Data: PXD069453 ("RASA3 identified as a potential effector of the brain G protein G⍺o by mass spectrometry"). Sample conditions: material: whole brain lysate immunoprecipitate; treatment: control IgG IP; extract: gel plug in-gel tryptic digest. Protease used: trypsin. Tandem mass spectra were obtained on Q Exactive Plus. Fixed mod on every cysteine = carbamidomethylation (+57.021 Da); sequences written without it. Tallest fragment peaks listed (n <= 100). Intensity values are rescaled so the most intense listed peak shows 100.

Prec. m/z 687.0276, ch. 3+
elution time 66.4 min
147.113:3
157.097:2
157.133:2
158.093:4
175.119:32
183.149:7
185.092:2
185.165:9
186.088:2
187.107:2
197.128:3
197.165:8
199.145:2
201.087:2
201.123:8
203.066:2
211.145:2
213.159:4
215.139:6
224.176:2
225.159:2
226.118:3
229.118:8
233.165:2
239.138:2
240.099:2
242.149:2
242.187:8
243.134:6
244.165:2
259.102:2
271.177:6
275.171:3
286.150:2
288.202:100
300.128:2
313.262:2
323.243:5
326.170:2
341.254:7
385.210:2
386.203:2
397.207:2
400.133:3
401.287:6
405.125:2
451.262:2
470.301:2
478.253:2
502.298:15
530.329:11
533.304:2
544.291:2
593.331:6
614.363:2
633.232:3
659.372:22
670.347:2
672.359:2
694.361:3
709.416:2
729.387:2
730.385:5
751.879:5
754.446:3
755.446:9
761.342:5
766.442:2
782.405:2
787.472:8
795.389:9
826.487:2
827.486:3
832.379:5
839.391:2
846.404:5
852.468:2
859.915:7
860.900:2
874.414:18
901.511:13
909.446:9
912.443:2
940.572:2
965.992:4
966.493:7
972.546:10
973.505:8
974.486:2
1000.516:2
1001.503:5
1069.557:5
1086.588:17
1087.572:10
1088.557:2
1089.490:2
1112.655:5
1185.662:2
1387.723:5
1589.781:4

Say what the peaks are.
y1+	175.12
y2+	288.20
y3+	401.29
y4+	530.33
y5+	659.37
y6+	787.47
y7+	901.51
y7++	451.26
y8+	972.55
y9+	1086.59
y10+	1185.66
y10++	593.33
y12+	1387.72
y12++	694.36
y13++	751.88
y14+	1589.78
y14++	795.39
y15++	859.92
y16++	909.45
y17++	965.99
b2+	242.19
b3+	341.25
b4+	470.30
b6+	672.36
b8+	874.41
y1-NH3+	158.09
y2-NH3+	271.18
y9-NH3+	1069.56
b2-H2O+	224.18
b2-NH3+	225.16
b3-H2O+	323.24
a3+	313.26
internal LV-CO	185.17
internal NA	186.09
internal VE-CO	201.12
internal SD	203.07
internal LV	213.16
internal EL-CO	215.14
internal VE	229.12
internal EL	243.13
internal NAN	300.13
internal SDSD	405.13
y17++ 13C	966.49

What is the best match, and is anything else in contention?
{"KLVESDSDVNANKEELLR": "almost certain"}

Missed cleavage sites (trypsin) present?
missed=2; after K1 and K13.

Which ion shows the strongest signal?
m/z: 288.202 | Ion: y2+ | Description: the last 2 residues (LR), charge 1+

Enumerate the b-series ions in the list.
b2, b3, b4, b6 and b8.